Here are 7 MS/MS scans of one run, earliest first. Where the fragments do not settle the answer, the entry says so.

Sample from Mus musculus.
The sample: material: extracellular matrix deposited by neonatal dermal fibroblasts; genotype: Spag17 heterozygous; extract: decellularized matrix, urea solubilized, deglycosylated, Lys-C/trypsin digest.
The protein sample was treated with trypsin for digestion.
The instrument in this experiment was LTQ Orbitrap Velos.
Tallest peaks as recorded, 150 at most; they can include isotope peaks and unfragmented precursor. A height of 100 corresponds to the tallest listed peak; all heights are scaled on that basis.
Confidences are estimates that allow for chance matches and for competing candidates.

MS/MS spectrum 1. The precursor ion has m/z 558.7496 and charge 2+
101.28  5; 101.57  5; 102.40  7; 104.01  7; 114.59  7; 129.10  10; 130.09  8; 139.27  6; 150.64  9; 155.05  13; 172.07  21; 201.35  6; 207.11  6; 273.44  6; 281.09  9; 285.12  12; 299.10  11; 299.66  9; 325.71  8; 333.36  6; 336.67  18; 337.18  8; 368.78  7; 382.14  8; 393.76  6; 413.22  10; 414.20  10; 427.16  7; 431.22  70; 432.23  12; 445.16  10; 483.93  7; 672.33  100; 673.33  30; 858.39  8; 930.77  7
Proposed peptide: GNSGEP(ox)GAP(ox)GNK 0.40
Identified fragments: y1-H2O at 129.10, y1-NH3 at 130.09, b2-NH3 at 155.05, b2 at 172.07, int. P(ox)GN at 285.12, b4-NH3 at 299.10, y7^2 at 336.67, y4-H2O at 413.22, y4-NH3 at 414.20, b5-H2O at 427.16, y4 at 431.22, y4+i at 432.23, b5 at 445.16, y7 at 672.33, y7+i at 673.33, y9 at 858.39

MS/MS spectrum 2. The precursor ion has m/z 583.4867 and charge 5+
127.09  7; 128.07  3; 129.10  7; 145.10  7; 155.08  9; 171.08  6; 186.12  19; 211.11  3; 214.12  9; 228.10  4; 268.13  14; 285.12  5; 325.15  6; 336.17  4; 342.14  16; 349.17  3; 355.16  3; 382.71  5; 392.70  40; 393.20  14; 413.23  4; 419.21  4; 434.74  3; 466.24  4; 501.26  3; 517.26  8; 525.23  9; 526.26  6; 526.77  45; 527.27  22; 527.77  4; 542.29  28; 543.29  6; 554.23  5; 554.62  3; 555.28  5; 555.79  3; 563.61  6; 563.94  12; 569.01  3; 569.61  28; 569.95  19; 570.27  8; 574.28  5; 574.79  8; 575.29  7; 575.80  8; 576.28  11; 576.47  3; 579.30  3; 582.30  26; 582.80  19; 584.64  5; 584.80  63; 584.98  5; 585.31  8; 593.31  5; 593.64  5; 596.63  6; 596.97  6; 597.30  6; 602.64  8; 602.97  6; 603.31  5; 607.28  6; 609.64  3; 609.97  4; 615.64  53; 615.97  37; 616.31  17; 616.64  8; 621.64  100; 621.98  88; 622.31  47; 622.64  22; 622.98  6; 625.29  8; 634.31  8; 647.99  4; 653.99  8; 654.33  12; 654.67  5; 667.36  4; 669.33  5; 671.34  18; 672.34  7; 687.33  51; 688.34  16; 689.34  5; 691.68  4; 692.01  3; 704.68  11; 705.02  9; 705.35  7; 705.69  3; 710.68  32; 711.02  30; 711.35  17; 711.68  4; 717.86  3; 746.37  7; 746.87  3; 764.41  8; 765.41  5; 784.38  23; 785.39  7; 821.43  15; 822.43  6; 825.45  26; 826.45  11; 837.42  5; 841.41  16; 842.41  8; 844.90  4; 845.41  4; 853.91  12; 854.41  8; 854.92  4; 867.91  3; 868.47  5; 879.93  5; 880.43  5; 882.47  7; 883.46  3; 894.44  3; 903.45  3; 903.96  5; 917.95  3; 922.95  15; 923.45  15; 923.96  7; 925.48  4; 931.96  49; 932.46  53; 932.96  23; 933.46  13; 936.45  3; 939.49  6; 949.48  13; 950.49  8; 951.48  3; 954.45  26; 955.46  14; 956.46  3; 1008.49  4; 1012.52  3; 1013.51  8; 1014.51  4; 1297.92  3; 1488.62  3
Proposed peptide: EGGKGPRGETGPAGRP(ox)GEVGPP(ox)GPP(ox)GP(ox)AGEK 0.30 or EGGKGPRGETGPAGRP(ox)GEVGPP(ox)GP(ox)P(ox)GPAGEK 0.05
The fragments leave the site open.
Identified fragments (top candidate): int. GP-CO at 127.09, y1-H2O at 129.10, int. GP at 155.08, int. P(ox)G at 171.08, int. GK at 186.12, int. PP(ox) at 211.11, int. GPP(ox) at 268.13, int. GPP(ox)G at 325.15, b4-NH3 at 355.16, y8^2 at 392.70, y8^2+i at 393.20, y5 at 517.26, b6 at 526.26, b18^3 at 569.61, b18^3+i at 569.95, b18^3+2i at 570.27, y6 at 574.28, b19^3 at 602.64, b19^3+i at 602.97, b19^3+2i at 603.31, b20^3 at 621.64, b20^3+i at 621.98, b20^3+2i at 622.31, b20^3+3i at 622.64, b21^3 at 653.99, b21^3+i at 654.33, b21^3+2i at 654.67, y7-H2O at 669.33, y7 at 687.33, y7+i at 688.34, y7+2i at 689.34, b22^3 at 691.68, b22^3+i at 692.01, b23^3 at 710.68, b23^3+i at 711.02, b23^3+2i at 711.35, b23^3+3i at 711.68, y8 at 784.38, y8+i at 785.39, y9 at 841.41, y9+i at 842.41, b18^2 at 853.91, b18^2+i at 854.41, b18^2+2i at 854.92, b19-H2O^2 at 894.44, b19^2 at 903.45, b20-H2O^2 at 922.95, b20-H2O^2+i at 923.45, b20-H2O^2+2i at 923.96, b20^2 at 931.96, b20^2+i at 932.46, b20^2+2i at 932.96, b20^2+3i at 933.46, y10-H2O at 936.45, y10 at 954.45, y10+i at 955.46, y10+2i at 956.46, b11-H2O at 1008.49

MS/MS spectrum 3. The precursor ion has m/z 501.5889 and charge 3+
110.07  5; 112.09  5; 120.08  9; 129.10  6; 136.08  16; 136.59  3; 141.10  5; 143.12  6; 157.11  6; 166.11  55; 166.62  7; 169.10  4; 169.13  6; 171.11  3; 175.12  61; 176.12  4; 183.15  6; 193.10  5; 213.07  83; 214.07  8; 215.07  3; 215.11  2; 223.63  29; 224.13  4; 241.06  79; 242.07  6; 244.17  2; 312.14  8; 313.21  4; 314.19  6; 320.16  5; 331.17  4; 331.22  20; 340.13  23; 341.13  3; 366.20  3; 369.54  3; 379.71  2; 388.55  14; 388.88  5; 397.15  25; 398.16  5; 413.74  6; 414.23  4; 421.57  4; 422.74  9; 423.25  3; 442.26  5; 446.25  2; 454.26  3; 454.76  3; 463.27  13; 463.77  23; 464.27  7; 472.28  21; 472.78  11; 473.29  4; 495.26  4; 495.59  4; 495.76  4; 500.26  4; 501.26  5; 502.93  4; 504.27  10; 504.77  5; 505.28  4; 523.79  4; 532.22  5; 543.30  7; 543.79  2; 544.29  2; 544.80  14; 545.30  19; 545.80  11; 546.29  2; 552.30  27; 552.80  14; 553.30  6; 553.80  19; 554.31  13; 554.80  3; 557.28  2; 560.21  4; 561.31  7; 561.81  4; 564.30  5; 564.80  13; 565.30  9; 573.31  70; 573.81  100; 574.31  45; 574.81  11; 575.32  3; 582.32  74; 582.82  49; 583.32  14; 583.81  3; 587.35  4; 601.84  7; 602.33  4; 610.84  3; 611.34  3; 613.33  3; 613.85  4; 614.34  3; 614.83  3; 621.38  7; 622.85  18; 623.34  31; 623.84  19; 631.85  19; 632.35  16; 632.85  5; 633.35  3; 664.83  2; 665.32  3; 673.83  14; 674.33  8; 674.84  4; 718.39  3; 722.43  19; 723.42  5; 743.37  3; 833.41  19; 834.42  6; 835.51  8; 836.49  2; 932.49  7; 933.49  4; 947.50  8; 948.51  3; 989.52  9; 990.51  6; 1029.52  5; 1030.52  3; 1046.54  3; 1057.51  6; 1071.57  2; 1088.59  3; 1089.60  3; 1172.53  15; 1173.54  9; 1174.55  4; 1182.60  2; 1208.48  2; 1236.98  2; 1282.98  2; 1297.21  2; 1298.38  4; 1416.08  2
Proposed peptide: C(pyrocam)PVGYVLREDRR 0.75
Identified fragments: imm R-NH3 at 112.09, imm Y at 136.08, y1-H2O at 157.11, y2^2 at 166.11, y2^2+i at 166.62, y1 at 175.12, y1+i at 176.12, a2 at 213.07, a2+i at 214.07, y3-NH3^2 at 215.11, y3^2 at 223.63, y3^2+i at 224.13, b2 at 241.06, b2+i at 242.07, a3 at 312.14, y2-H2O at 313.21, y2-NH3 at 314.19, int. VGY at 320.16, y2 at 331.22, b3 at 340.13, b3+i at 341.13, y5^2 at 366.20, y9^3 at 388.55, y9^3+i at 388.88, b4 at 397.15, b4+i at 398.16, y6-H2O^2 at 413.74, y6-NH3^2 at 414.23, y10^3 at 421.57, y6^2 at 422.74, y3 at 446.25, y7-H2O^2 at 463.27, y7-NH3^2 at 463.77, y7-NH3^2+i at 464.27, y7^2 at 472.28, y7^2+i at 472.78, precursor-H2O^3 at 495.59, a5 at 532.22, y8-H2O^2 at 544.80, y8-NH3^2 at 545.30, y8-NH3^2+i at 545.80, y8-NH3^2+2i at 546.29, y8^2 at 553.80, y8^2+i at 554.31, y4-H2O at 557.28, b5 at 560.21, y9-H2O^2 at 573.31, y9-NH3^2 at 573.81, y9-NH3^2+i at 574.31, y9-NH3^2+2i at 574.81, y9^2 at 582.32, y9^2+i at 582.82, y9^2+2i at 583.32, y10-H2O^2 at 622.85, y10-NH3^2 at 623.34, y10-NH3^2+i at 623.84, y10^2 at 631.85, y10^2+i at 632.35, y10^2+2i at 632.85, y10^2+3i at 633.35, a9 at 1029.52, a9+i at 1030.52, b9 at 1057.51, y8-H2O at 1088.59, y8-H2O+i at 1089.60, b10 at 1172.53, b10+i at 1173.54, b10+2i at 1174.55

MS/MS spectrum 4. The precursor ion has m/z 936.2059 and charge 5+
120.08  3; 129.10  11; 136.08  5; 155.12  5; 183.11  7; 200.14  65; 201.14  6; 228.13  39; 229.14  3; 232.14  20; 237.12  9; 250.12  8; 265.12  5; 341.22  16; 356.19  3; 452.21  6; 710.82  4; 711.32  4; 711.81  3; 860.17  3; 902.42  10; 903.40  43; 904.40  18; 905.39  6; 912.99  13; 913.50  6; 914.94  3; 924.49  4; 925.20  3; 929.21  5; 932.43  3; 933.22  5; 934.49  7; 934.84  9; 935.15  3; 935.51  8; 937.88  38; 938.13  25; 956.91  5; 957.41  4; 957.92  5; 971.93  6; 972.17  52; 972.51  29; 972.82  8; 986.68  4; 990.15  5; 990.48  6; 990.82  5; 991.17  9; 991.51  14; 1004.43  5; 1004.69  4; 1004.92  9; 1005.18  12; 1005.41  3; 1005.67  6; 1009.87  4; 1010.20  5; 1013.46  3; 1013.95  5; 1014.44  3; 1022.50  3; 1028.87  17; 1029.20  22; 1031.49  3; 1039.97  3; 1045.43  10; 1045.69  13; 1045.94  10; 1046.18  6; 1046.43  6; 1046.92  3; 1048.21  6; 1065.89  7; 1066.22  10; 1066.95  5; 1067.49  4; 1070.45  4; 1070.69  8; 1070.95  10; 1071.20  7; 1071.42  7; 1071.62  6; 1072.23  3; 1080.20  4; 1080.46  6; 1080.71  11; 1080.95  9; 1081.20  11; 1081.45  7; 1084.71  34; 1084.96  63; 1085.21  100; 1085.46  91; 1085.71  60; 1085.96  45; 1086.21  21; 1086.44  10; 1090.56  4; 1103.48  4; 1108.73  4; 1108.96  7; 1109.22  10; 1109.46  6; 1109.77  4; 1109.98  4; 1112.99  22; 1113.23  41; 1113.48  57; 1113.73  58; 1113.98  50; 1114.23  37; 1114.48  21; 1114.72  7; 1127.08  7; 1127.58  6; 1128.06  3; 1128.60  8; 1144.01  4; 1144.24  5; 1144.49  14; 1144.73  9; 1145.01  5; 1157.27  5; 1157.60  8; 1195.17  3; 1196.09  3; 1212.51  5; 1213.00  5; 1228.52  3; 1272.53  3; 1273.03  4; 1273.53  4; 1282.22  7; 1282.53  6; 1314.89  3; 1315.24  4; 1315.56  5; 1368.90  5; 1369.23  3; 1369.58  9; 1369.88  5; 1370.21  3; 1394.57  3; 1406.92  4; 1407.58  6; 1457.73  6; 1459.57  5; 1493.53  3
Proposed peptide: NLIGTYMC(cam)IC(cam)GPGYQRRPDGEGC(cam)IDENEC(cam)QTKPGIC(cam)EN(deam)GR as its M+1 isotope 0.20 or NLIGTYMC(cam)IC(cam)GPGYQRRPDGEGC(cam)IDEN(deam)EC(cam)QTKPGIC(cam)EN(deam)GR 0.20 or NLIGTYMC(cam)IC(cam)GPGYQRRPDGEGC(cam)IDENEC(cam)Q(deam)TKPGIC(cam)EN(deam)GR 0.10
Identified fragments (top candidate): imm Y at 136.08, a2 at 200.14, a2+i at 201.14, b2 at 228.13, b2+i at 229.14, y2 at 232.14, b3 at 341.22, y8^2 at 452.21, y12^2 at 710.82, y12^2+i at 711.32, y8 at 903.40, y8+i at 904.40, y8+2i at 905.39, y9 at 1031.49, y27^3 at 1080.46, y21^2 at 1212.51

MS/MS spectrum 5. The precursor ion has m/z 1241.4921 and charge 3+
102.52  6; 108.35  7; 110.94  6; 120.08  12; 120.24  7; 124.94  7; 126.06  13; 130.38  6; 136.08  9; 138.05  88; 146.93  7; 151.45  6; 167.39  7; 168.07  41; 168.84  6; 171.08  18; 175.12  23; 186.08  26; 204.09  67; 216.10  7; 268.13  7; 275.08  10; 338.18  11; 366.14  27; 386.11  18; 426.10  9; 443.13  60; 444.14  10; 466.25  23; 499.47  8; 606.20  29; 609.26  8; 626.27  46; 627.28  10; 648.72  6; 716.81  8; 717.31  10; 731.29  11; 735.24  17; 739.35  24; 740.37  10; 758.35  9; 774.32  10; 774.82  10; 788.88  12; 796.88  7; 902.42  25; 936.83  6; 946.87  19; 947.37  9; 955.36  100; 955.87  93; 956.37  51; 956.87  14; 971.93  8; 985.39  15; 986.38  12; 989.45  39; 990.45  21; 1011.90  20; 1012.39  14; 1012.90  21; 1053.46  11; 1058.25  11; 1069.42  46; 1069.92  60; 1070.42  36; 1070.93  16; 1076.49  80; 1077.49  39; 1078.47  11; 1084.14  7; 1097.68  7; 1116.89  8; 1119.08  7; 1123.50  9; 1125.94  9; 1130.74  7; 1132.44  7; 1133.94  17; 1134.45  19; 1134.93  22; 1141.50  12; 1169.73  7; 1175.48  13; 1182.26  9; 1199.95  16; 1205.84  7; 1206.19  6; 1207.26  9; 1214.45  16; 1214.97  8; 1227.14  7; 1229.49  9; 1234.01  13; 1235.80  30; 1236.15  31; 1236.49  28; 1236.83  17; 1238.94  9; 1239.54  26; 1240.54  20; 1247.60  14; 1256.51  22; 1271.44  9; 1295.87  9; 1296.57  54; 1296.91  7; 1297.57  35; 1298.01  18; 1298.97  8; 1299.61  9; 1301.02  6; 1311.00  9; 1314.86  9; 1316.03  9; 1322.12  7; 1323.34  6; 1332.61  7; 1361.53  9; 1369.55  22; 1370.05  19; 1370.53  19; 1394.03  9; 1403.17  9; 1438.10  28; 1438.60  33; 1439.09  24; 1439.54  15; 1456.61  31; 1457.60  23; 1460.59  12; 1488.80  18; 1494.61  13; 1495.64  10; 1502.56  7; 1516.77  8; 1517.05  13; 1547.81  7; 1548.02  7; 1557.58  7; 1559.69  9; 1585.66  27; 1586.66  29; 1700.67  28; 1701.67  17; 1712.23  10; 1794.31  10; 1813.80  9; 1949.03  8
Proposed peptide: C(cam)NQ(-nh3)GYELHRDGFSC(cam)SDIDEC(cam)GYSSYLC(cam)QYR 0.65 or C(cam)N(-nh3)QGYELHRDGFSC(cam)SDIDEC(cam)GYSSYLC(cam)QYR 0.05
The fragments leave the site open.
Identified fragments (top candidate): imm F at 120.08, imm Y at 136.08, y1 at 175.12, b2 at 275.08, y2 at 338.18, b3 at 386.11, b4-NH3 at 426.10, b4 at 443.13, b4+i at 444.14, b5 at 606.20, y4 at 626.27, y4+i at 627.28, b6 at 735.24, y5 at 739.35, b13^2 at 774.32, b13^2+i at 774.82, y6 at 902.42, b16-NH3^2 at 946.87, b16-NH3^2+i at 947.37, b16^2 at 955.36, b16^2+i at 955.87, b16^2+2i at 956.37, b16^2+3i at 956.87, b8 at 985.39, y7 at 989.45, y7+i at 990.45, b17^2 at 1011.90, b18^2 at 1069.42, b18^2+i at 1069.92, b18^2+2i at 1070.42, b18^2+3i at 1070.93, y8 at 1076.49, y8+i at 1077.49, b19^2 at 1133.94, b19^2+i at 1134.45, b9 at 1141.50, y20^2 at 1234.01, precursor-NH3^3 at 1235.80, y9 at 1239.54, y9+i at 1240.54, b10 at 1256.51, y10 at 1296.57, y10+i at 1297.57, y22^2 at 1369.55, y22^2+i at 1370.05, y23^2 at 1438.10, y23^2+i at 1438.60, y23^2+2i at 1439.09, y11 at 1456.61, b12 at 1460.59, y24^2 at 1494.61, y12 at 1585.66, y12+i at 1586.66, y13 at 1700.67, y13+i at 1701.67

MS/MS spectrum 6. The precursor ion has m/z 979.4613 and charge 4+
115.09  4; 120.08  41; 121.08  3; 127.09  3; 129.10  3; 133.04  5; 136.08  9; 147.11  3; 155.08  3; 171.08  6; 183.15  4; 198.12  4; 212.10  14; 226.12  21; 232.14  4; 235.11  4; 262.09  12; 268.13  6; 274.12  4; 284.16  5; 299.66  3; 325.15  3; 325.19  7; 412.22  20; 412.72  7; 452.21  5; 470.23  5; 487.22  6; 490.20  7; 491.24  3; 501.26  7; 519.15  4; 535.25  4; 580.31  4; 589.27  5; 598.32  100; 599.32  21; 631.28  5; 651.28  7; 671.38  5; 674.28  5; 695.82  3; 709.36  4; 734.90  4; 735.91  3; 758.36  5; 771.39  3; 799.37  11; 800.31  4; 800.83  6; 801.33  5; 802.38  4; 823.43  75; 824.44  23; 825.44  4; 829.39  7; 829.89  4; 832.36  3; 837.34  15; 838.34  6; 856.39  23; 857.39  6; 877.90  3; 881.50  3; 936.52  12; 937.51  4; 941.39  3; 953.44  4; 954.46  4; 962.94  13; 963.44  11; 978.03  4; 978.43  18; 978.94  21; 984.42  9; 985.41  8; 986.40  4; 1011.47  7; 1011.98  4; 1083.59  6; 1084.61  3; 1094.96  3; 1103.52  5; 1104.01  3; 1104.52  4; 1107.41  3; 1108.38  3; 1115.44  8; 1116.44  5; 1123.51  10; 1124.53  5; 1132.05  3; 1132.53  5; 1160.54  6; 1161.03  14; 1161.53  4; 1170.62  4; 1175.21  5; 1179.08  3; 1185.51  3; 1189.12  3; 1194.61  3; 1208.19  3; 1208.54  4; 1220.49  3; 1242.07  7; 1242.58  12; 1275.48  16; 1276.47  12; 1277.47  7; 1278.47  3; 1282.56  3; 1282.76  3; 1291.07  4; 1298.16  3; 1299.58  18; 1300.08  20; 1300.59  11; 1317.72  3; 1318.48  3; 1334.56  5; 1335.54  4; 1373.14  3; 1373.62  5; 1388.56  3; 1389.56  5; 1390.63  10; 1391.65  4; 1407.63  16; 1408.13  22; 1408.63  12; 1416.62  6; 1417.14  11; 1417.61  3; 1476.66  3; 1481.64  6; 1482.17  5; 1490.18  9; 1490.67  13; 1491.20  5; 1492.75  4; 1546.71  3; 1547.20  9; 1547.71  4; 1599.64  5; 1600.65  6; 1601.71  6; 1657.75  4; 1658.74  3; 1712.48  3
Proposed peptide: GRTGDSGPAGPP(ox)GPP(ox)GP(ox)PGPP(ox)GPPSGGYDFSFLPQPPQEK 0.35 or GRTGDSGPAGPP(ox)GP(ox)PGPP(ox)GPP(ox)GPPSGGYDFSFLPQPPQEK 0.35
The fragments leave the site open.
Identified fragments (top candidate): imm F at 120.08, imm F+i at 121.08, int. GP-CO at 127.09, y1-H2O at 129.10, imm Y at 136.08, y1 at 147.11, int. GP at 155.08, int. P(ox)G at 171.08, int. PQ-CO at 198.12, int. PQ at 226.12, b5-H2O^2 at 235.11, int. GPP(ox) at 268.13, y5^2 at 299.66, int. GPP(ox)G at 325.15, y7^2 at 412.22, y7^2+i at 412.72, int. PPQE at 452.21, b5 at 487.22, y4 at 501.26, y5-H2O at 580.31, y5 at 598.32, y5+i at 599.32, b7 at 631.28, b16^2 at 695.82, y6-NH3 at 709.36, b9 at 799.37, y7 at 823.43, y7+i at 824.44, y7+2i at 825.44, b19^2 at 829.39, b19^2+i at 829.89, b10 at 856.39, b10+i at 857.39, b20^2 at 877.90, y8 at 936.52, b11 at 953.44, b22^2 at 962.94, b22^2+i at 963.44, b23^2 at 1011.47, y9 at 1083.59, b25^2 at 1103.52, b25^2+i at 1104.01, b25^2+2i at 1104.52, b13 at 1123.51, b27^2 at 1160.54, b27^2+i at 1161.03, b27^2+2i at 1161.53, y10 at 1170.62, b28^2 at 1242.07, b28^2+i at 1242.58, b29-NH3^2 at 1291.07, b29^2 at 1299.58, b29^2+i at 1300.08, b29^2+2i at 1300.59, b30^2 at 1373.14, b16-NH3 at 1373.62, b16 at 1390.63, b31-H2O^2 at 1407.63, b31-H2O^2+i at 1408.13, b31-H2O^2+2i at 1408.63, b31^2 at 1416.62, b32-NH3^2 at 1481.64, b32^2 at 1490.18, b32^2+i at 1490.67, b33^2 at 1546.71, b33^2+i at 1547.20, b33^2+2i at 1547.71, b19 at 1657.75

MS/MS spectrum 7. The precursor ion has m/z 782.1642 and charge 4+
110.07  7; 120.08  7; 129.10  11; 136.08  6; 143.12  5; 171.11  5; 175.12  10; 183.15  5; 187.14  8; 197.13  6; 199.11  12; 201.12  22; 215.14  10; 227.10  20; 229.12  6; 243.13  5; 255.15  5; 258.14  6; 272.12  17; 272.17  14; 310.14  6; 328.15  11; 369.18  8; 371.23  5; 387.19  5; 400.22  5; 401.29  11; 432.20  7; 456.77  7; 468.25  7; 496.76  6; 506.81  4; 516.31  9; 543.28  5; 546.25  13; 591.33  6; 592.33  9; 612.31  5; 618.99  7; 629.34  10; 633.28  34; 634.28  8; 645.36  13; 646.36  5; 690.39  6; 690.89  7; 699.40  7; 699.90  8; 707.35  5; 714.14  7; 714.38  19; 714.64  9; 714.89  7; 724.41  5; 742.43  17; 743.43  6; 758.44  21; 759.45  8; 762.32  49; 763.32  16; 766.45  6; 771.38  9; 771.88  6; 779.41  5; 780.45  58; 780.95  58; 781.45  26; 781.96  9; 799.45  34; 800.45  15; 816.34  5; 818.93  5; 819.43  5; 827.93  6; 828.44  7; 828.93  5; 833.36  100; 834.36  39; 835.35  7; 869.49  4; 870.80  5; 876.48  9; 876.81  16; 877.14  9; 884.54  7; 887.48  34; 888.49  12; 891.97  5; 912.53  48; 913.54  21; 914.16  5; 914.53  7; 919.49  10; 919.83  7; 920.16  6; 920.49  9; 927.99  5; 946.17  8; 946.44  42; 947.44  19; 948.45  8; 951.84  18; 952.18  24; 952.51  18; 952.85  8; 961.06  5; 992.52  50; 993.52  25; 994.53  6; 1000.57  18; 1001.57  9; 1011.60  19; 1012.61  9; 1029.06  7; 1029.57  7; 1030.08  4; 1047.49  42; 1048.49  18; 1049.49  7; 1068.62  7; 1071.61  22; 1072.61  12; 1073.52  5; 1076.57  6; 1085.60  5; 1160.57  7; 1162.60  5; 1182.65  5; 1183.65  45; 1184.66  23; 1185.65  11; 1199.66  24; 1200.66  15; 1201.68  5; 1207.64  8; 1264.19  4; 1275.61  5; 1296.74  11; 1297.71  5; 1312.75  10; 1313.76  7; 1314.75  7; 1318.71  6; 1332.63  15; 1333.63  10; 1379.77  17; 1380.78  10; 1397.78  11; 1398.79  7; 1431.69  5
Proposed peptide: (carb)-DLPETLDELHLDHNKIQAIELEDLLR 0.80
Identified fragments: imm H at 110.07, y1 at 175.12, b2 at 272.12, b3 at 369.18, y3 at 401.29, y4 at 516.31, y10-H2O^2 at 591.33, y5 at 645.36, y5+i at 646.36, y24^4 at 714.38, y24^4+i at 714.64, y24^4+2i at 714.89, y6 at 758.44, y6+i at 759.45, y7 at 887.48, y7+i at 888.49, y8 at 1000.57, y8+i at 1001.57, y17^2 at 1029.06, y9 at 1071.61, y9+i at 1072.61, y18^2 at 1085.60, y10-NH3 at 1182.65, y10 at 1199.66, y10+i at 1200.66, y20^2 at 1207.64, y21^2 at 1264.19, y11 at 1312.75, y11+i at 1313.76, y11+2i at 1314.75